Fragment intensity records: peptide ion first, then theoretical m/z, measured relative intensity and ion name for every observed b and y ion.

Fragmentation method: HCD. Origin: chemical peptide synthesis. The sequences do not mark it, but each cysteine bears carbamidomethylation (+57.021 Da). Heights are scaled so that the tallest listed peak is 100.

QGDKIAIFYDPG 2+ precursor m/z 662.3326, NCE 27
x:173.092 y:100 annotation:y2+;
x:288.119 y:22 annotation:y3+;
x:429.209 y:2 annotation:b4+;
x:437.245 y:1 annotation:b8++;
x:542.293 y:4 annotation:b5+;
x:576.290 y:4 annotation:b10++;
x:598.251 y:3 annotation:y5+;
x:613.330 y:5 annotation:b6+;
x:726.414 y:16 annotation:b7+;
x:873.483 y:9 annotation:b8+;
x:1036.546 y:8 annotation:b9+;
x:1151.573 y:38 annotation:b10+

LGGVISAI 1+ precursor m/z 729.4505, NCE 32
x:132.102 y:3 annotation:y1+;
x:171.113 y:2 annotation:b2+;
x:203.139 y:13 annotation:y2+;
x:228.134 y:27 annotation:b3+;
x:290.171 y:7 annotation:y3+;
x:327.203 y:100 annotation:b4+;
x:403.255 y:9 annotation:y4+;
x:440.287 y:11 annotation:b5+;
x:527.319 y:5 annotation:b6+;
x:598.356 y:7 annotation:b7+

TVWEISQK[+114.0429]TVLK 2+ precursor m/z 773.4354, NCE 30
x:147.113 y:15 annotation:y1+;
x:201.123 y:24 annotation:b2+;
x:260.197 y:16 annotation:y2+;
x:359.265 y:8 annotation:y3+;
x:387.203 y:19 annotation:b3+;
x:459.274 y:1 annotation:y7++;
x:460.313 y:16 annotation:y4+;
x:515.816 y:9 annotation:y8++;
x:516.245 y:40 annotation:b4+;
x:580.338 y:2 annotation:y9++;
x:629.329 y:6 annotation:b5+;
x:673.377 y:62 annotation:y10++;
x:702.451 y:18 annotation:y5+;
x:722.912 y:2 annotation:y11++;
x:830.509 y:15 annotation:y6+;
x:844.420 y:1 annotation:b7+;
x:917.541 y:100 annotation:y7+;
x:1030.625 y:63 annotation:y8+;
x:1086.558 y:5 annotation:b8+;
x:1159.668 y:42 annotation:y9+;
x:1345.747 y:30 annotation:y10+;
x:1399.758 y:1 annotation:b11+